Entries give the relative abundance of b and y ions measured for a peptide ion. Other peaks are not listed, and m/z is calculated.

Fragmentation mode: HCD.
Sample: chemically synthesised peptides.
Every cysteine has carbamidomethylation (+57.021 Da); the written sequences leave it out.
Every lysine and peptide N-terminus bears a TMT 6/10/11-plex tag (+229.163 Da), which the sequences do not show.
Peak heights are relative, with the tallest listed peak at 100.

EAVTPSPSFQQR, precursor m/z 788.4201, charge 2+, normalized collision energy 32
m/z=946.4741 | height=100 | ion=y8 / m/z=630.3660 | height=61 | ion=b4 /
m/z=1047.5217 | height=59 | ion=y9 / m/z=529.3184 | height=54 | ion=b3 /
m/z=1217.6273 | height=47 | ion=y11 / m/z=430.2499 | height=39 | ion=b2 /
m/z=359.2128 | height=36 | ion=b1 / m/z=1146.5902 | height=30 | ion=y10 /
m/z=814.4508 | height=26 | ion=b6 / m/z=175.1190 | height=18 | ion=y1 /
m/z=762.3893 | height=17 | ion=y6 / m/z=1401.7212 | height=11 | ion=b11 /
m/z=1145.6040 | height=9 | ion=b9 / m/z=998.5356 | height=8 | ion=b8 /
m/z=1273.6626 | height=8 | ion=b10 / m/z=303.1775 | height=3 | ion=y2 /
m/z=849.4213 | height=3 | ion=y7

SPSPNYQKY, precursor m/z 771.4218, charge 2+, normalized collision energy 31
m/z=1225.6415 | height=100 | ion=y8 / m/z=317.2022 | height=70 | ion=b1 /
m/z=1041.5566 | height=48 | ion=y6 / m/z=680.8849 | height=37 | ion=b8^2 /
m/z=667.3976 | height=24 | ion=y3 / m/z=539.3391 | height=23 | ion=y2 /
m/z=501.2870 | height=20 | ion=b3 / m/z=521.2820 | height=15 | ion=y6^2 /
m/z=830.4610 | height=15 | ion=y4 / m/z=1003.5046 | height=15 | ion=b7 /
m/z=613.3243 | height=13 | ion=y8^2 / m/z=1128.5887 | height=11 | ion=y7 /
m/z=875.4460 | height=9 | ion=b6 / m/z=712.3827 | height=8 | ion=b5 /
m/z=944.5039 | height=7 | ion=y5 / m/z=564.7980 | height=2 | ion=y7^2

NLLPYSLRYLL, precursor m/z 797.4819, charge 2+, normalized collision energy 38
m/z=570.3813 | height=100 | ion=b3 / m/z=457.2972 | height=84 | ion=b2 /
m/z=1024.5826 | height=75 | ion=y8 / m/z=344.2131 | height=59 | ion=b1 /
m/z=593.8609 | height=34 | ion=b8^2 / m/z=1137.6666 | height=24 | ion=y9 /
m/z=830.4974 | height=14 | ion=b5 / m/z=1250.7507 | height=12 | ion=y10 /
m/z=917.5294 | height=11 | ion=b6 / m/z=675.3926 | height=8 | ion=b9^2 /
m/z=731.9346 | height=7 | ion=b10^2 / m/z=245.1860 | height=6 | ion=y2 /
m/z=564.3504 | height=5 | ion=y4 / m/z=764.4665 | height=4 | ion=y6 /
m/z=1030.6134 | height=4 | ion=b7 / m/z=677.4344 | height=3 | ion=y5 /
m/z=927.5298 | height=3 | ion=y7 / m/z=667.4340 | height=2 | ion=b4 /
m/z=132.1019 | height=1 | ion=y1

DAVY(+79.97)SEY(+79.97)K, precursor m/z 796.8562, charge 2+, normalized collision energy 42
m/z=345.1971 | height=100 | ion=b1 / m/z=416.2343 | height=74 | ion=b2 /
m/z=515.3027 | height=52 | ion=b3 / m/z=376.2757 | height=33 | ion=y1 /
m/z=758.3323 | height=18 | ion=b4 / m/z=619.3054 | height=16 | ion=y2 /
m/z=835.3800 | height=15 | ion=y4 / m/z=748.3480 | height=9 | ion=y3 /
m/z=974.4070 | height=9 | ion=b6 / m/z=845.3644 | height=6 | ion=b5 /
m/z=1078.4097 | height=5 | ion=y5 / m/z=1248.5153 | height=4 | ion=y7

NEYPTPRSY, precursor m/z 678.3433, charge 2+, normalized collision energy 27
m/z=834.4195 | height=100 | ion=b5 / m/z=636.3190 | height=90 | ion=b3 /
m/z=473.2557 | height=89 | ion=b2 / m/z=544.2903 | height=83 | ion=b7^2 /
m/z=883.4308 | height=79 | ion=y7 / m/z=720.3675 | height=71 | ion=y6 /
m/z=587.8063 | height=32 | ion=b8^2 / m/z=344.2131 | height=28 | ion=b1 /
m/z=1012.4734 | height=26 | ion=y8 / m/z=522.2671 | height=21 | ion=y4 /
m/z=733.3718 | height=11 | ion=b4 / m/z=269.1132 | height=10 | ion=y2 /
m/z=182.0812 | height=5 | ion=y1